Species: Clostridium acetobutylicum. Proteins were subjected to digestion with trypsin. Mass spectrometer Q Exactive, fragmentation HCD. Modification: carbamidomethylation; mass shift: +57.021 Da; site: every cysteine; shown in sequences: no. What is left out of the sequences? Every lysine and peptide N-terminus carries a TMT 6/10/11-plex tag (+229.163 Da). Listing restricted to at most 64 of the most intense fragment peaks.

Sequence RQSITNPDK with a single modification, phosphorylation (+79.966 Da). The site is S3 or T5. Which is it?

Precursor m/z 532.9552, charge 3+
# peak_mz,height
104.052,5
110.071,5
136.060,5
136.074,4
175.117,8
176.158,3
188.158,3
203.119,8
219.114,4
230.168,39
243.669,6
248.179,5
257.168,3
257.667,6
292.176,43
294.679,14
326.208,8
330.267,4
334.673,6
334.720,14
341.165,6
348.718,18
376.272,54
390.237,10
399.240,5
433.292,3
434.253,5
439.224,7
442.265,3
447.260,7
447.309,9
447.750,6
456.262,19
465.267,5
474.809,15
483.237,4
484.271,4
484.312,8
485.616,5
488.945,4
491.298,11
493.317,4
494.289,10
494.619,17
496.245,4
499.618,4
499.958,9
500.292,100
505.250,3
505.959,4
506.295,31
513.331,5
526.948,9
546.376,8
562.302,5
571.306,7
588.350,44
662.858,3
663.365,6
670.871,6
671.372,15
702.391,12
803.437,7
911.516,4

The residue carrying it is S3: RQS[Phospho]ITNPDK. The signal assigned to b3^2 at 341.165 and y5 at 803.437 is compatible with S3 and not with T5.

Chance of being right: 0.99
Identified fragments: 376.272: y1 | 491.298: y2 | 588.350: y3 | 294.679: y3^2 | 702.391: y4 | 803.437: y5 | 257.667: b2^2 | 341.165: b3^2 | 505.250: b6^2 | 292.176: b3-H3PO4^2 | 348.718: b4-H3PO4^2 | 399.240: b5-H3PO4^2 | 439.224: b5-H2O^2 | 911.516: b6-H3PO4 | 456.262: b6-H3PO4^2 | 496.245: b6-H2O^2 | 562.302: b8-H3PO4^2 | 500.292: precursor-H3PO4^3 | 526.948: precursor-H2O^3 | 230.168: whole tag